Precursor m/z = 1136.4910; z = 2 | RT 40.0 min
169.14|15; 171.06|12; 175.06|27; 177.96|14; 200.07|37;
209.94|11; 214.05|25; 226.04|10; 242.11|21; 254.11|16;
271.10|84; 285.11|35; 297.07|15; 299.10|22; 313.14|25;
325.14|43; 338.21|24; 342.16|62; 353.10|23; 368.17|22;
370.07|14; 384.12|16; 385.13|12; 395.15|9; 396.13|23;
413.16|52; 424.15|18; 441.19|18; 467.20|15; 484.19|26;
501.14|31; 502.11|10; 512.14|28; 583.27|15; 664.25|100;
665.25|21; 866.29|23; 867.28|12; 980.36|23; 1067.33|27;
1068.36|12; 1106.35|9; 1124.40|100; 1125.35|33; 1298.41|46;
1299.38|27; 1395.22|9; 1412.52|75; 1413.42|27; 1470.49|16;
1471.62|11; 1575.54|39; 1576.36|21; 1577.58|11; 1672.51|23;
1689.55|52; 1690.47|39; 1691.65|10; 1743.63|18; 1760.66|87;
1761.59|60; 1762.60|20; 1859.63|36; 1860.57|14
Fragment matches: no assignments
What it could be: unidentified
Observed mass: 2270.967 Da

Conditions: Peptides were produced with trypsin as the protease. Fragmentation by HCD. The fragment scans are low resolution (about ±0.5 m/z).